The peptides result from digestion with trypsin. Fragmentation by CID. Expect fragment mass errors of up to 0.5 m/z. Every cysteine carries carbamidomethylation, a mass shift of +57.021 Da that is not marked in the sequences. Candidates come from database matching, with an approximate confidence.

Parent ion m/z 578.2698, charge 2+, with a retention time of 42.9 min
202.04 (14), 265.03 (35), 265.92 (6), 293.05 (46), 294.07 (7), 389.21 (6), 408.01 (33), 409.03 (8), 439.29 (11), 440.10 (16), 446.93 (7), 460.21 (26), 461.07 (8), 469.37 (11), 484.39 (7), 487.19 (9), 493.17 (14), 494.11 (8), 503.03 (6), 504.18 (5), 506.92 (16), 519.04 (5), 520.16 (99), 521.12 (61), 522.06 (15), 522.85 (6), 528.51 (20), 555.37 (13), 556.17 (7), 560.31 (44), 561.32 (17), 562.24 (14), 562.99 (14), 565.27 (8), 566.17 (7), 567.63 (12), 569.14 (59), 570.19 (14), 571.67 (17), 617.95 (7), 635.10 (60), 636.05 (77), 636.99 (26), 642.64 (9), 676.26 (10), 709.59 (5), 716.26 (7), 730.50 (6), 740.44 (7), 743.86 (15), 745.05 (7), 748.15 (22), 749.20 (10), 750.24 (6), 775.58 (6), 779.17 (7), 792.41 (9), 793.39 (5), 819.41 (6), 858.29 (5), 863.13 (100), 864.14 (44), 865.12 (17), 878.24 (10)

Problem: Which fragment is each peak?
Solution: 520.16 y4, 635.10 y5 +D, 748.15 y6 +L, 863.13 y7 +D, 293.05 b2 +YE, 408.01 b3 +D, 636.05 b5 +LD, 265.03 a2, 569.14 precursor-H2O²⁺, 409.03 b3 isotope, 636.99 b5 isotope, 749.20 y6 isotope, 864.14 y7 isotope

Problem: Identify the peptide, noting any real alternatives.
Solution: YEDLDPTFR, 98%

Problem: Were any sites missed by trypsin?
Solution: No missed cleavages.